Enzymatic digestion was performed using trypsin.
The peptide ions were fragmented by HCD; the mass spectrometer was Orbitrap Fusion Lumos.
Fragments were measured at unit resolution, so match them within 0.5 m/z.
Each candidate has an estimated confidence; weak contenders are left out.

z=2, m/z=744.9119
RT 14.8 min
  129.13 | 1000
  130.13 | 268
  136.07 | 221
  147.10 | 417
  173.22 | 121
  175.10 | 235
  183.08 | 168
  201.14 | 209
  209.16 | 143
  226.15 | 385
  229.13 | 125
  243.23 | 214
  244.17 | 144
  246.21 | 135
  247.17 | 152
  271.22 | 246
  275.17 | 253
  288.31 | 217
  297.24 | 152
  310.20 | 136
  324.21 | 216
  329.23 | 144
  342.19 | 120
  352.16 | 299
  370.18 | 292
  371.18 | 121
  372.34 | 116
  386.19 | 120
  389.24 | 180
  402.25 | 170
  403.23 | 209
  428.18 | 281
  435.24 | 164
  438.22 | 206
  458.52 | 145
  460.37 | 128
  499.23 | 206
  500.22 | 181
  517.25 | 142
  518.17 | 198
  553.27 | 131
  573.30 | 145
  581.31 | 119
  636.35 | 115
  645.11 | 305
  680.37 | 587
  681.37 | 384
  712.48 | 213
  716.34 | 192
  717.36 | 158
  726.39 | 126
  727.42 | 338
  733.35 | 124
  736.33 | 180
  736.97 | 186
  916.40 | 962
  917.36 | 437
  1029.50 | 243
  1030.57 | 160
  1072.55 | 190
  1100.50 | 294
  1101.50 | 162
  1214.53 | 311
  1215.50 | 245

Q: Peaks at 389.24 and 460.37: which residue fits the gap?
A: Gap: 71.13 | Match: alanine (A) | Residue mass: 71.04

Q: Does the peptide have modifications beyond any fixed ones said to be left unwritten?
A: No reportable modification.

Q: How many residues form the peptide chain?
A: Number of residues: 13.

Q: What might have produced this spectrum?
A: AEARPIYDIANKK
Match probability: 99%

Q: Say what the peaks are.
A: [(129.13, "y1-H2O"), (136.07, "immonium Y"), (147.10, "y1"), (183.08, "b2-H2O"), (201.14, "b2"), (275.17, "y2"), (389.24, "y3"), (428.18, "b4"), (460.37, "y4"), (573.30, "y5"), (645.11, "y11++"), (916.40, "b8"), (917.36, "b8 isotope"), (1029.50, "b9"), (1030.57, "b9 isotope"), (1072.55, "a10"), (1100.50, "b10"), (1101.50, "b10 isotope"), (1214.53, "b11"), (1215.50, "b11 isotope")]

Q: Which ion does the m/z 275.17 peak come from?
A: That peak, m/z 275.17, is y2: the last 2 residues (KK), charge 1+.

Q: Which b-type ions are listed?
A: b2, b4, b8, b9, b10 and b11.

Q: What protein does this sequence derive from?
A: 2',3'-cyclic-nucleotide 2'-phosphodiesterase/3'-nucleotidase (cpdB, P08331), residues 316 to 328.